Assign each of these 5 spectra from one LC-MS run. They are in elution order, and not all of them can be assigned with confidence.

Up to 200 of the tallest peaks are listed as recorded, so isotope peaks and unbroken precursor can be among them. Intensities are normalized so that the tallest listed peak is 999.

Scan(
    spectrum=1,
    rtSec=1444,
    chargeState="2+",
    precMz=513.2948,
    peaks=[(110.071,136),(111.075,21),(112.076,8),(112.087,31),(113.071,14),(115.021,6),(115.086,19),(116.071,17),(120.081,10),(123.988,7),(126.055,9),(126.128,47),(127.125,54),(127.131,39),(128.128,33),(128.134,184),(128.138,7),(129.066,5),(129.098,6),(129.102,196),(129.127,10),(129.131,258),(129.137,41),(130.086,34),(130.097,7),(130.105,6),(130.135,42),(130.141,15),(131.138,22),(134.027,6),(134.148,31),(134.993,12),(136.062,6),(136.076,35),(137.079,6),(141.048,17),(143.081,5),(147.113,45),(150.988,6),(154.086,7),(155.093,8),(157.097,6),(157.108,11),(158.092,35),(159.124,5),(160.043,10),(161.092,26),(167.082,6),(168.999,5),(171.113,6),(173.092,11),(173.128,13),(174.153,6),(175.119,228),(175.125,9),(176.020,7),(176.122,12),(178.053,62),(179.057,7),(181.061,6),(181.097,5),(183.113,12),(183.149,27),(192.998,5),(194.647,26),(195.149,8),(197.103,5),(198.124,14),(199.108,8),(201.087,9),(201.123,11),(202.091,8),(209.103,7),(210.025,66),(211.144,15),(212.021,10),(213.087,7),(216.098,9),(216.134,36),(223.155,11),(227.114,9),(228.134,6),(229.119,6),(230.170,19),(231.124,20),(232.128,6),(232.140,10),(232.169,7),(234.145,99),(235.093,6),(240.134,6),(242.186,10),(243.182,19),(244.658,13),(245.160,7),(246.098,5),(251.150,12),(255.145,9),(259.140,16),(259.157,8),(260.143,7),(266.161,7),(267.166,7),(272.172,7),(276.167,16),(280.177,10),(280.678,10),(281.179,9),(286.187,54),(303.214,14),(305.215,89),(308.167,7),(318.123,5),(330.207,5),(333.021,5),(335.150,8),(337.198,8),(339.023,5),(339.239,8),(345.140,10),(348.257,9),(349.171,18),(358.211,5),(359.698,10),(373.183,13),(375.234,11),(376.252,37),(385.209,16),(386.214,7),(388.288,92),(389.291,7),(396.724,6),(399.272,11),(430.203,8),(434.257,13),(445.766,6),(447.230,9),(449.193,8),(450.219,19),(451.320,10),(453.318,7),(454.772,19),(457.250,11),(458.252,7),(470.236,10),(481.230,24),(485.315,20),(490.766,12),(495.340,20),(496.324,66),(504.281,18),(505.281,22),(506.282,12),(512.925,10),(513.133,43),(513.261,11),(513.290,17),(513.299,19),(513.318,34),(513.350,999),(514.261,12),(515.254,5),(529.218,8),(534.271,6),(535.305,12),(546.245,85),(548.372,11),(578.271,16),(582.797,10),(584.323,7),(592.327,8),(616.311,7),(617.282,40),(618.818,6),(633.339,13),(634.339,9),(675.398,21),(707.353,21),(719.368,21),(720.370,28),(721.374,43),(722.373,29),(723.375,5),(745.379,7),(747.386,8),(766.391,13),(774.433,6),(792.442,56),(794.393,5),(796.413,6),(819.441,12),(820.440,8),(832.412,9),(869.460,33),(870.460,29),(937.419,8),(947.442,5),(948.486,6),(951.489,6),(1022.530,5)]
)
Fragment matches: none
Proposed peptides: not identified

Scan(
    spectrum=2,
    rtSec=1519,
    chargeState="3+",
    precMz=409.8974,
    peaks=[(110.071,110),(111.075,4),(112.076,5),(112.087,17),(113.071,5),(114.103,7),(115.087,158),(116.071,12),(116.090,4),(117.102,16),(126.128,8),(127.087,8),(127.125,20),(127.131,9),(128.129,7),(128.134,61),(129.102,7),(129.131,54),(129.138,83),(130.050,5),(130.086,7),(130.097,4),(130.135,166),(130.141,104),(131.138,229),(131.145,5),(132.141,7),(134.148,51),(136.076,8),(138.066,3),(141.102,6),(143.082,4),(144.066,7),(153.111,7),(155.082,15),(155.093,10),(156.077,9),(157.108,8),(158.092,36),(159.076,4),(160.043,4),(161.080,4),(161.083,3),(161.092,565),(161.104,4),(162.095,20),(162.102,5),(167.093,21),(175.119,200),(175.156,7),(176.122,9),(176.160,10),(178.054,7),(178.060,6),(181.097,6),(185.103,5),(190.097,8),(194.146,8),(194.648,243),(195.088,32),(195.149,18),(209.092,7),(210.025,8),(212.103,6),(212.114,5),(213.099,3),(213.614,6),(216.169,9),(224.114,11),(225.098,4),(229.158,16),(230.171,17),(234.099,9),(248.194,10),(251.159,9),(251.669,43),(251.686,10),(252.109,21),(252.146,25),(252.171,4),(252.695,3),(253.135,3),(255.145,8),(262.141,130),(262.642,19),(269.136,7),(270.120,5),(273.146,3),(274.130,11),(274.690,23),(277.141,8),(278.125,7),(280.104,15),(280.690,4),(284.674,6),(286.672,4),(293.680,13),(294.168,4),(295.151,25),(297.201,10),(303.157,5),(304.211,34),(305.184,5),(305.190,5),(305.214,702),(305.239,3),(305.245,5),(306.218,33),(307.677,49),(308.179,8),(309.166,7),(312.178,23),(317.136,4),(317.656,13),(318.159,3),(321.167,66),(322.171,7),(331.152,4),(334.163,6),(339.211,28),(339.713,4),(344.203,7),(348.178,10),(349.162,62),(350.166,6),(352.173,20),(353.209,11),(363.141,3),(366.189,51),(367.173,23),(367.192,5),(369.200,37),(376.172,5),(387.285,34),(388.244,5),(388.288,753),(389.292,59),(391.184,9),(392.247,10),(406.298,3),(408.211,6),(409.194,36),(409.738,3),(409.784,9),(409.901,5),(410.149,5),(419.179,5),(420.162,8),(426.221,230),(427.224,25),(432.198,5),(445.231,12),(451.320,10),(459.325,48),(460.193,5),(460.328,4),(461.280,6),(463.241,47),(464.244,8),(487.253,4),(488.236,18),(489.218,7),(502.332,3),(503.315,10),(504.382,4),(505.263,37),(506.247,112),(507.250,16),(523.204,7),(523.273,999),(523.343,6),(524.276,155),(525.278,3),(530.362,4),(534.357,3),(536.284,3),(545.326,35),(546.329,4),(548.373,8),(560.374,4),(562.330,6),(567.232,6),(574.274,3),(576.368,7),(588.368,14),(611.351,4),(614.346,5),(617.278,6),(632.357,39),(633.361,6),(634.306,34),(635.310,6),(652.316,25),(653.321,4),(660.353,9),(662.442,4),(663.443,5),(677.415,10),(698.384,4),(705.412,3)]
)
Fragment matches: none
Proposed peptides: unidentified

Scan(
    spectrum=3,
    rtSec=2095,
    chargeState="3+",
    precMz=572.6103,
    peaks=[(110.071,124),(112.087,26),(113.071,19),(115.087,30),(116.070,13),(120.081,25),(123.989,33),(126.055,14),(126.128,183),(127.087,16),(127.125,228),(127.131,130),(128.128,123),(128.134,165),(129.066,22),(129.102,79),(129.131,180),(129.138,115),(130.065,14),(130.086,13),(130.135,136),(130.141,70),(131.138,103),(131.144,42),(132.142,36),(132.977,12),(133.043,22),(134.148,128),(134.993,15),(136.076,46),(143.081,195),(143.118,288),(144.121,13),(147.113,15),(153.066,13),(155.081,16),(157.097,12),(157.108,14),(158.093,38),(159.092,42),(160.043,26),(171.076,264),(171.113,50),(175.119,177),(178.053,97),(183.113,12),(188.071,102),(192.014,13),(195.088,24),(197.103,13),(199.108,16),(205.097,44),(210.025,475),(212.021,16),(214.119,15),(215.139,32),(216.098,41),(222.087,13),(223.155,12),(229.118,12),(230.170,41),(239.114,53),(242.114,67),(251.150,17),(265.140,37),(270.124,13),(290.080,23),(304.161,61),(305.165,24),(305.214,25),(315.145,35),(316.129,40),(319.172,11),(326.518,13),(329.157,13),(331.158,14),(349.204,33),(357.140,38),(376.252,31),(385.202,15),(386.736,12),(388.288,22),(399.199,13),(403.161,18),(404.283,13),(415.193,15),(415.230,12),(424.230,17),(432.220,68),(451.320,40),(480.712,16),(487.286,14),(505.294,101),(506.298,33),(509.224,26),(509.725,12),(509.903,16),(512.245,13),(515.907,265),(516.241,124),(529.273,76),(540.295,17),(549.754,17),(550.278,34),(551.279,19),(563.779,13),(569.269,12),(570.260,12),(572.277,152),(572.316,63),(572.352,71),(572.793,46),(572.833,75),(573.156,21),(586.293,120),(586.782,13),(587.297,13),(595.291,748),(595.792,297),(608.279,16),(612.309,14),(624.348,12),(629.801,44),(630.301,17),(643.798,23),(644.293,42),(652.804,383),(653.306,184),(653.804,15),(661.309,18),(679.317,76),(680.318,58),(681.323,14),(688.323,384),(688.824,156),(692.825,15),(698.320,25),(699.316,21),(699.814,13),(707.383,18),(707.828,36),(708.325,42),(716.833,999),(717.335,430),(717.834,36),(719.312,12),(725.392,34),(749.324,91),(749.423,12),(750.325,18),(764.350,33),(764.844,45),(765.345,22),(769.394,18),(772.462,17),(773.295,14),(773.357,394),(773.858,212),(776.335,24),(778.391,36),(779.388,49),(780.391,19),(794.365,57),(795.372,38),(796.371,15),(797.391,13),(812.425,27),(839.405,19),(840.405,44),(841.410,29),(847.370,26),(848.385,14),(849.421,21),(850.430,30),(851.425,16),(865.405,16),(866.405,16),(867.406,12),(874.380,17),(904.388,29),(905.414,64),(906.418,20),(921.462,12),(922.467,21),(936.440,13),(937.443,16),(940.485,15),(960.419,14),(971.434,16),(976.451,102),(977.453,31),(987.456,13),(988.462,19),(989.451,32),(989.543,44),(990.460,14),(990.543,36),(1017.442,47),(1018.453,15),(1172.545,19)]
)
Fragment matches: none
Proposed peptides: no reliable match

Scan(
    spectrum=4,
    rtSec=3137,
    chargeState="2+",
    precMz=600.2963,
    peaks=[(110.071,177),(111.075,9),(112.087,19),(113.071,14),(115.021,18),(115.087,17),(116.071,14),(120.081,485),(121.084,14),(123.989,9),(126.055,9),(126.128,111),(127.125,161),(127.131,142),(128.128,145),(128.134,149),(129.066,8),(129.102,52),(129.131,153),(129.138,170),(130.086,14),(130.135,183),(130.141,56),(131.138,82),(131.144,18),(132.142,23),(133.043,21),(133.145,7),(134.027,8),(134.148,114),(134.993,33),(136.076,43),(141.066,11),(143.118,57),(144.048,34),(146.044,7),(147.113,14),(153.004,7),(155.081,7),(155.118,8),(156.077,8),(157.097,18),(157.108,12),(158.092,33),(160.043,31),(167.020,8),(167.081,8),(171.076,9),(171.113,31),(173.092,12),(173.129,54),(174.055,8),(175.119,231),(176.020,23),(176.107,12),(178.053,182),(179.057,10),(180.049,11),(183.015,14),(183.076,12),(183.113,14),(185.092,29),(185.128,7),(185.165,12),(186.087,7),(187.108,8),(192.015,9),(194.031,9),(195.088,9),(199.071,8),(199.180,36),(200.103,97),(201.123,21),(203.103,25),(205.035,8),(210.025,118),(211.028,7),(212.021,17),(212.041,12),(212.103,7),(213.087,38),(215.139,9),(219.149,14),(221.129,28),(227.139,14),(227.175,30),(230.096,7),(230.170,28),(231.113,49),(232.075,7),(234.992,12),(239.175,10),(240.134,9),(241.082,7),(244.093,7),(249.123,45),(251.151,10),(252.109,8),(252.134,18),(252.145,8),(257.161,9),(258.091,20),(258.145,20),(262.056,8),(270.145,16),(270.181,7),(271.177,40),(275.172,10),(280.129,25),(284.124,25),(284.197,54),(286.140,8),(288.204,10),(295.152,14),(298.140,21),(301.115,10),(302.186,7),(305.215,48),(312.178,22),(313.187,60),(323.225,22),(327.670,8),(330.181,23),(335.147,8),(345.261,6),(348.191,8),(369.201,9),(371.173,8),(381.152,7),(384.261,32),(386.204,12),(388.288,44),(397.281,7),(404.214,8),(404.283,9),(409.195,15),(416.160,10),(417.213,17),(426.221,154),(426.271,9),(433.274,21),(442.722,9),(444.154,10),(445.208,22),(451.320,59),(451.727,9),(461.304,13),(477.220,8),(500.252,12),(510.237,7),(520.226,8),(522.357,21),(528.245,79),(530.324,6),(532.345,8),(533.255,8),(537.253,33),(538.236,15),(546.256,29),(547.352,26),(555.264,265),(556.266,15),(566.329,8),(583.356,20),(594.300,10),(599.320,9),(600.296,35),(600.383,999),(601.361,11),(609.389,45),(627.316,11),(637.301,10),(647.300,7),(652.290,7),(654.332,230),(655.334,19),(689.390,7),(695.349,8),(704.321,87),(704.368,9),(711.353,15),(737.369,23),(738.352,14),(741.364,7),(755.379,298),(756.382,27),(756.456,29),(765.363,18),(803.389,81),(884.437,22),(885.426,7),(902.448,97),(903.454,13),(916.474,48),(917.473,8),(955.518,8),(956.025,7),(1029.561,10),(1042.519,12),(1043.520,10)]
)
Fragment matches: none
Proposed peptides: not identified

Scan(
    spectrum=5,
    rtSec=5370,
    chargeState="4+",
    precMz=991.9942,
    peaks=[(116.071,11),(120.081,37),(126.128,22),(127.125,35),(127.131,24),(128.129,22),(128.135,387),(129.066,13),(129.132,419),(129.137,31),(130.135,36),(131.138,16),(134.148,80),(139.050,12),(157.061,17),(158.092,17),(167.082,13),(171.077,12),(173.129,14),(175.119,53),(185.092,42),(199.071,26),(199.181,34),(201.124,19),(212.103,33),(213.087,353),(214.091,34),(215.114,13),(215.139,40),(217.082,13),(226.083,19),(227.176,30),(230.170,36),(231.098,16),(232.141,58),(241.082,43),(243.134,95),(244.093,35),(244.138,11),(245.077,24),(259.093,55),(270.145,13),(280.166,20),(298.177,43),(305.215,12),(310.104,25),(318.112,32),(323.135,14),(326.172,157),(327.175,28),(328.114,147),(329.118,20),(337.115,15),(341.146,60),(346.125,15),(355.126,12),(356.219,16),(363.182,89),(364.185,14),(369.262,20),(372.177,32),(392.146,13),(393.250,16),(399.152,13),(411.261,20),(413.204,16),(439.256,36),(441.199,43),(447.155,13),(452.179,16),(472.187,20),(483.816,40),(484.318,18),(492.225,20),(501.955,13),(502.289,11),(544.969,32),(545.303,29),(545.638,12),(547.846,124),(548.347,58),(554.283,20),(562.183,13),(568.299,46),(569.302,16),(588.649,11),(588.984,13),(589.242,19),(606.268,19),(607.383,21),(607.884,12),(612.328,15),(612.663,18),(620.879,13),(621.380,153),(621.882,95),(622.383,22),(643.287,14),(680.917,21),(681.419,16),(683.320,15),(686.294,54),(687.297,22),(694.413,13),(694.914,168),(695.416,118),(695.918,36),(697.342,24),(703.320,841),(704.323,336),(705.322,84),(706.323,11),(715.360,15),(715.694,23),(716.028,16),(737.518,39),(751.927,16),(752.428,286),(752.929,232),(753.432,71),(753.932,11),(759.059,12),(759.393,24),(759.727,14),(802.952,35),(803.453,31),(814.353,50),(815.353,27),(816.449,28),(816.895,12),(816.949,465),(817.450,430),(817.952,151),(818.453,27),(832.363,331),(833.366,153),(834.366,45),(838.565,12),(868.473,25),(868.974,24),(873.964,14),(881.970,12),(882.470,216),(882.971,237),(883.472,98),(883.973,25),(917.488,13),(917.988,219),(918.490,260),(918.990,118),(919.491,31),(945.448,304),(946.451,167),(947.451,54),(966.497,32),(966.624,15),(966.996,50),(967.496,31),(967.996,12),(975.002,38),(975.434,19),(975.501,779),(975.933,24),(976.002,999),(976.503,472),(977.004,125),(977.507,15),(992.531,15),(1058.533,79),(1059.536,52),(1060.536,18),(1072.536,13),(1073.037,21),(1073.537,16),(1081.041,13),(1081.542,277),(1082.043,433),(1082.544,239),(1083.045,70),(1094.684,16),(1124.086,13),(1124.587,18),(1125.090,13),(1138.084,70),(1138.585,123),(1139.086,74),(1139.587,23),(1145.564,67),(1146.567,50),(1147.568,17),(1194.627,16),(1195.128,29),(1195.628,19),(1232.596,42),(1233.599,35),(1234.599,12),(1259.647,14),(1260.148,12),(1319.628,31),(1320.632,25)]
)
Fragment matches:
m/z 175.12: y1 +R
m/z 232.14: y2 +G
m/z 363.18: y3 +M
m/z 492.23: y4 +E
m/z 606.27: y5 +N
m/z 703.32: y6 +P
m/z 832.36: y7 +E
m/z 945.45: y8 +L
m/z 1058.53: y9 +L
m/z 1145.56: y10 +S
m/z 1232.60: y11 +S
m/z 1319.63: y12 +S
m/z 737.52: b1 +(+304.21)-K(+304.21)
m/z 369.26: b1²⁺
m/z 838.57: b2 +T
m/z 966.62: b3 +Q
m/z 483.82: b3²⁺
m/z 1094.68: b4 +Q
m/z 547.85: b4²⁺
m/z 621.38: b5²⁺ +F
m/z 694.91: b6²⁺ +F
m/z 752.43: b7²⁺ +D
m/z 816.95: b8²⁺ +E
m/z 882.47: b9²⁺ +M
m/z 917.99: b10²⁺ +A
m/z 975.50: b11²⁺ +D
m/z 1081.54: b13²⁺ +PD
m/z 1138.08: b14²⁺ +L
m/z 1194.63: b15²⁺ +L
m/z 158.09: y1-NH3
m/z 215.11: y2-NH3
m/z 589.24: y5-NH3
m/z 686.29: y6-NH3
m/z 814.35: y7-H2O
m/z 873.96: b9-NH3²⁺
m/z 966.50: b11-H2O²⁺
m/z 967.00: b11-NH3²⁺
m/z 1072.54: b13-H2O²⁺
m/z 1073.04: b13-NH3²⁺
m/z 173.13: internal-SL-CO
m/z 185.09: internal-DP-CO
m/z 199.07: internal-ES-H2O
m/z 199.18: internal-LL-CO
m/z 201.12: internal-SL
m/z 212.10: internal-PN
m/z 213.09: internal-DP
m/z 215.14: internal-LE-CO
m/z 217.08: internal-ES
m/z 226.08: internal-NE-H2O
m/z 227.18: internal-LL
m/z 231.10: internal-EE-CO
m/z 241.08: internal-EE-H2O
m/z 243.13: internal-LE
m/z 244.09: internal-NE
m/z 245.08: internal-DE
m/z 259.09: internal-EE
m/z 318.11: internal-MAD
m/z 323.14: internal-EPN-H2O
m/z 326.17: internal-PDL
m/z 328.11: internal-DPD
m/z 341.15: internal-EPN
m/z 346.13: internal-EES
m/z 356.22: internal-LLE
m/z 372.18: internal-LEE
m/z 392.15: internal-FDE
m/z 399.15: internal-ADPD
m/z 439.26: internal-PDLL
m/z 441.20: internal-DPDL
m/z 447.16: internal-DEMA
m/z 472.19: internal-PNEM
m/z 568.30: internal-PDLLE
m/z 697.34: internal-PDLLEE
m/z 120.08: Imm-F
m/z 305.22: whole tag
m/z 126.13: reporter ion
m/z 127.13: reporter ion
m/z 127.13: reporter ion
m/z 128.13: reporter ion
m/z 128.14: reporter ion
m/z 129.13: reporter ion
m/z 129.14: reporter ion
m/z 130.14: reporter ion
m/z 131.14: reporter ion
m/z 134.15: reporter ion
m/z 214.09: internal-DP iso1
m/z 244.14: internal-LE iso1
m/z 327.18: internal-PDL iso1
m/z 329.12: internal-DPD iso1
m/z 364.19: y3 iso1
m/z 484.32: b3²⁺ iso1
m/z 548.35: b4²⁺ iso1
m/z 569.30: internal-PDLLE iso1
m/z 621.88: b5²⁺ iso1
m/z 622.38: b5²⁺ iso2
m/z 687.30: y6-NH3 iso1
m/z 695.42: b6²⁺ iso1
m/z 695.92: b6²⁺ iso2
m/z 704.32: y6 iso1
m/z 705.32: y6 iso2
m/z 706.32: y6 iso3
m/z 752.93: b7²⁺ iso1
m/z 753.43: b7²⁺ iso2
m/z 753.93: b7²⁺ iso3
m/z 815.35: y7-H2O iso1
m/z 817.45: b8²⁺ iso1
m/z 817.95: b8²⁺ iso2
m/z 818.45: b8²⁺ iso3
m/z 833.37: y7 iso1
m/z 834.37: y7 iso2
m/z 882.97: b9²⁺ iso1
m/z 883.47: b9²⁺ iso2
m/z 883.97: b9²⁺ iso3
m/z 918.49: b10²⁺ iso1
m/z 918.99: b10²⁺ iso2
m/z 919.49: b10²⁺ iso3
m/z 946.45: y8 iso1
m/z 947.45: y8 iso2
m/z 967.50: b11-NH3²⁺ iso1
m/z 968.00: b11-NH3²⁺ iso2
m/z 976.00: b11²⁺ iso1
m/z 976.50: b11²⁺ iso2
m/z 977.00: b11²⁺ iso3
m/z 1059.54: y9 iso1
m/z 1060.54: y9 iso2
m/z 1073.54: b13-NH3²⁺ iso1
m/z 1082.04: b13²⁺ iso1
m/z 1082.54: b13²⁺ iso2
m/z 1083.05: b13²⁺ iso3
m/z 1138.59: b14²⁺ iso1
m/z 1139.09: b14²⁺ iso2
m/z 1139.59: b14²⁺ iso3
m/z 1146.57: y10 iso1
m/z 1147.57: y10 iso2
m/z 1195.13: b15²⁺ iso1
m/z 1195.63: b15²⁺ iso2
m/z 1233.60: y11 iso1
m/z 1234.60: y11 iso2
m/z 1320.63: y12 iso1
Proposed peptides:
  (+304.21)-K(+304.21)TQQFFDEMADPDLLEESSSLLEPNEMGR (99%)

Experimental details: Organisms in this study: Acyrthosiphon pisum and Mus musculus. Carbonate membrane enrichment, NEM blocking of free cysteines, Lys-C/trypsin digestion, TMTpro labelling, SDC acid precipitation, DTT de-palmitoylation and iodoacetamide alkylation, high-pH RP fractionation into 20 fractions; nanoLC C18, Orbitrap Exploris 480, HCD. Recorded for this sample: material: tissue membrane protein fraction (pooled TMT mix of six tissues); tmt channels: kidney, heart, brain, liver, brown adipose tissue, white adipose tissue (2 replicates each), tissue mixture; extract: SDC-ACE enriched de-palmitoylated peptides; method: TMTpro labelling, high pH RP fractionation, Orbitrap Exploris 480, HCD; fraction: high pH fraction 04. Enzymatic digestion was performed using trypsin. For these spectra the fragmentation method was HCD.